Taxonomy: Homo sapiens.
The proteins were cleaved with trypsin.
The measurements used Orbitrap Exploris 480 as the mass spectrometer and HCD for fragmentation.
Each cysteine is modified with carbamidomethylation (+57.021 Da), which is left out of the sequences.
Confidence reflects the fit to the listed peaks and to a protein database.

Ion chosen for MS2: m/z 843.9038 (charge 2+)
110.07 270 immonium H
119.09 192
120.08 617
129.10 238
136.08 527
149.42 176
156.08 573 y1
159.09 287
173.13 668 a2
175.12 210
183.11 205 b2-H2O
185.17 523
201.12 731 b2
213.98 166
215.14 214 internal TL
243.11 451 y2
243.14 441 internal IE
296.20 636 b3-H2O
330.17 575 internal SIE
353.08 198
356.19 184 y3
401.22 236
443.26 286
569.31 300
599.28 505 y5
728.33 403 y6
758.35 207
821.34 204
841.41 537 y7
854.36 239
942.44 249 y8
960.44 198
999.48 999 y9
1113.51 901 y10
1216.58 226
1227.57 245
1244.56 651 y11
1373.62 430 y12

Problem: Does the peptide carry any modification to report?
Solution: No modifications to list.

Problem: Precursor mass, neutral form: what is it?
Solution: 1685.793 Da, i.e. (m/z − 1.00728) × 2.

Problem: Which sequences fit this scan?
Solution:
1. ISIEMNGTLEDQLSH, firm, 99%

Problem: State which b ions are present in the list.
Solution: b2.

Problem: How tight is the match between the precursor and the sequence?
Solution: The mass error is 0.0 ppm, as the calculated m/z is 843.9038.